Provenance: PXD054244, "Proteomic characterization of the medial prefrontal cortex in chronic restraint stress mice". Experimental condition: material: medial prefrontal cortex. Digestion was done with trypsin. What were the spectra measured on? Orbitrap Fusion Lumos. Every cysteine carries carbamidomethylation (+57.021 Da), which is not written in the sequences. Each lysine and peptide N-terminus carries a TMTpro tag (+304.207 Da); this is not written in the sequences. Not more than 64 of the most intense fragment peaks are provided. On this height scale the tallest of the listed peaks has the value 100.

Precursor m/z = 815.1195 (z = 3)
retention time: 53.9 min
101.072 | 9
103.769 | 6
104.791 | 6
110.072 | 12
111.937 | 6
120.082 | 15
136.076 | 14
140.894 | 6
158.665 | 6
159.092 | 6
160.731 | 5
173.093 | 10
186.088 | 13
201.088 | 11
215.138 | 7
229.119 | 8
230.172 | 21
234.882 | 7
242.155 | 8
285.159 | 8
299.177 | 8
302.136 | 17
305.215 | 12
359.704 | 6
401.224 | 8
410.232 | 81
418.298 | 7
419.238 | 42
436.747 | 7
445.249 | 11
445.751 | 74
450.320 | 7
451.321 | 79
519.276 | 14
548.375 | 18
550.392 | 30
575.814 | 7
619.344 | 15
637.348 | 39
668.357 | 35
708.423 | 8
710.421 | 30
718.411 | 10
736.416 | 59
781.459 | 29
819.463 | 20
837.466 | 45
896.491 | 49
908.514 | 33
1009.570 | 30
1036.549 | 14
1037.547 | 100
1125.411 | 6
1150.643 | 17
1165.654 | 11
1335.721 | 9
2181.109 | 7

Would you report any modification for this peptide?
None.

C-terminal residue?
K, lysine.

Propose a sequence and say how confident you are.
{"SGSTVTAEIQGVIDACVK": "confident, 99%"}

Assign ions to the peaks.
101.07: imm(Q)
173.09: int. TA
186.09: int. QG
201.09: int. AE
229.12: int. ID
285.16: int. QGV
302.14: int. TAE
305.22: tag ion
451.32: y1+
550.39: y2+
619.34: b4-H2O+
637.35: b4+
708.42: a5+
710.42: y3+
718.41: b5-H2O+
736.42: b5+
781.46: y4+
819.46: b6-H2O+
837.47: b6+
896.49: y5+
908.51: b7+
1009.57: y6+
1037.55: b8+
1150.64: b9+
1165.65: y8+
1335.72: b11+

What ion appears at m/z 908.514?
m/z 908.514 is labelled b7+, which refers to the first 7 residues (SGSTVTA), charge 1+.

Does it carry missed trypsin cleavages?
No missed cleavages.

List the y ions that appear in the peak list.
y1, y2, y3, y4, y5, y6 and y8.

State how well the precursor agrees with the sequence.
Taking 815.1168 as the calculated m/z, the error equals +3.3 ppm.